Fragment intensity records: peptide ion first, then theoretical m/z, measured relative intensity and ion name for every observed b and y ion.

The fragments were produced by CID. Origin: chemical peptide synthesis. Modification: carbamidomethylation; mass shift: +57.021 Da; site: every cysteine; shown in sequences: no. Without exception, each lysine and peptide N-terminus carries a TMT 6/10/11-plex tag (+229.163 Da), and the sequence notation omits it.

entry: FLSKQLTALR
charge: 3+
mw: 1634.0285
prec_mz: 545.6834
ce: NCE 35
# Mass, RA, annotation
175.119, 180, y1
230.648, 200, y4 2+
288.203, 30, y2
359.240, 50, y3
377.239, 160, b1
460.288, 120, y4
467.810, 250, b4 2+
490.323, 110, b2
529.848, 140, y7 2+
531.839, 709, b5 2+
573.372, 370, y5
577.355, 50, b3
588.381, 420, b6 2+
629.906, 529, y9 2+
638.905, 779, b7 2+
674.424, 999, b8 2+
701.430, 70, y6
730.966, 799, b9 2+
1145.720, 10, y8
$$$$

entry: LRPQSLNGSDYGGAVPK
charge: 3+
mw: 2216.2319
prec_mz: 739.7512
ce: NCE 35
# Mass, RA, annotation
237.168, 20, y2 2+
343.254, 20, b1
376.276, 170, y1
406.253, 20, b5 2+
460.774, 10, y7 2+
462.795, 20, b6 2+
473.328, 969, y2
499.355, 30, b2
518.287, 40, y8 2+
519.817, 40, b7 2+
548.327, 40, b8 2+
561.803, 10, y9 2+
572.397, 100, y3
590.314, 10, y10 2+
591.843, 629, b9 2+
643.434, 60, y4
647.335, 10, y11 2+
649.357, 699, b10 2+
700.456, 100, y5
703.878, 30, y12 2+
724.467, 150, b4
757.477, 140, y6
759.399, 180, b12 2+
787.910, 430, b13 2+
811.499, 30, b5
823.428, 909, b14 2+
859.949, 30, y15 2+
872.963, 999, b15 2+
920.540, 230, y7
921.489, 120, b16 2+
924.583, 20, b6
938.000, 30, y16 2+
1035.567, 130, y8
1038.626, 20, b7
1095.647, 20, b8
1182.679, 140, b9
1297.706, 30, b10
1645.850, 10, b14
1744.918, 10, b15
$$$$

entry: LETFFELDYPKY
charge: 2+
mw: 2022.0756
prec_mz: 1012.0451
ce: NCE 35
# Mass, RA, annotation
343.254, 50, b1
472.297, 130, b2
539.339, 50, y2
573.345, 100, b3
636.392, 410, y3
720.413, 140, b4
799.455, 999, y4
840.922, 20, y11 2+
867.481, 140, b5
914.482, 120, y5
921.508, 250, b11 2+
996.524, 110, b6
1027.566, 120, y6
1109.608, 130, b7
1156.609, 90, y7
1224.635, 919, b8
1303.677, 100, y8
1387.698, 170, b9
1450.746, 40, y9
1551.793, 60, y10
1680.836, 40, y11
$$$$

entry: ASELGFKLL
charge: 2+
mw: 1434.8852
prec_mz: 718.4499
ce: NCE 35
# Mass, RA, annotation
301.207, 100, b1
388.239, 90, b2
517.282, 350, b3
524.834, 10, y7 2+
596.361, 999, b7 2+
602.444, 160, y3
630.366, 210, b4
652.903, 999, b8 2+
687.387, 180, b5
749.512, 80, y4
806.534, 350, y5
834.456, 100, b6
919.618, 250, y6
1048.660, 60, y7
1135.692, 170, y8
$$$$